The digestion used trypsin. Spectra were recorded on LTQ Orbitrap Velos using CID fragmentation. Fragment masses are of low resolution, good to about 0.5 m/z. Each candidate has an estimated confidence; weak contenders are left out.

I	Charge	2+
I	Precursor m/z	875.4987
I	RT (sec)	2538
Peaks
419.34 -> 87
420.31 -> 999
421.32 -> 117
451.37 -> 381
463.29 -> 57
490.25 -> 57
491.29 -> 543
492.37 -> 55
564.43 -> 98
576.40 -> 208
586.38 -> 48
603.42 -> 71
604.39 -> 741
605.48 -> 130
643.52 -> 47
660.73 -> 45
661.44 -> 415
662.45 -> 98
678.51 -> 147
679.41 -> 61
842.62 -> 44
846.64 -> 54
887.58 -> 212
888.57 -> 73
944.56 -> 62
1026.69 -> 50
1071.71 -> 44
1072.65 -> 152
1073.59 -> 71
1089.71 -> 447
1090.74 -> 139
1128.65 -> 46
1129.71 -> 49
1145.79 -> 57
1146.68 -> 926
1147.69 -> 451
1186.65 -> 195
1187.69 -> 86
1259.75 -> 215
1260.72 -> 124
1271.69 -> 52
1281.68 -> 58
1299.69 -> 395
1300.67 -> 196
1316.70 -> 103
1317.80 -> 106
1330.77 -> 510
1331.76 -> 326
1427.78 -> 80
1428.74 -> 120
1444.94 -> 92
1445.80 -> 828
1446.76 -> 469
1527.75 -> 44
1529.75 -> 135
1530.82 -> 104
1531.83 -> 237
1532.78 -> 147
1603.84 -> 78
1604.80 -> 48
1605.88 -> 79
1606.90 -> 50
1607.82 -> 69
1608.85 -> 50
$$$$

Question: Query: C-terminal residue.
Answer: Lysine [K].

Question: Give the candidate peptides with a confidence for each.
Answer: (itraq8)-DALGPEGQNIK(itraq8)
Confidence: 99%
Other contenders: none found

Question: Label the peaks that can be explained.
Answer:
| m/z | ion |
|---|---|
| 451.37 | y1 |
| 564.43 | y2 |
| 678.51 | y3 |
| 1089.71 | y7 |
| 1146.68 | y8 |
| 1259.75 | y9 |
| 1330.77 | y10 |
| 420.31 | b1 |
| 491.29 | b2 |
| 604.39 | b3 |
| 661.44 | b4 |
| 887.58 | b6 |
| 944.56 | b7 |
| 1072.65 | b8 |
| 1186.65 | b9 |
| 1299.69 | b10 |
| 846.64 | y5-17 |
| 1071.71 | y7-18 |
| 1128.65 | y8-18 |
| 1129.71 | y8-17 |
| 586.38 | b3-18 |
| 643.52 | b4-18 |
| 1281.68 | b10-18 |
| 463.29 | a2 |
| 576.40 | a3 |
| 1271.69 | a10 |
| 421.32 | b1 isotope |
| 492.37 | b2 isotope |
| 605.48 | b3 isotope |
| 662.45 | b4 isotope |
| 679.41 | y3 isotope |
| 888.57 | b6 isotope |
| 1073.59 | b8 isotope |
| 1090.74 | y7 isotope |
| 1147.69 | y8 isotope |
| 1187.69 | b9 isotope |
| 1260.72 | y9 isotope |
| 1300.67 | b10 isotope |
| 1331.76 | y10 isotope |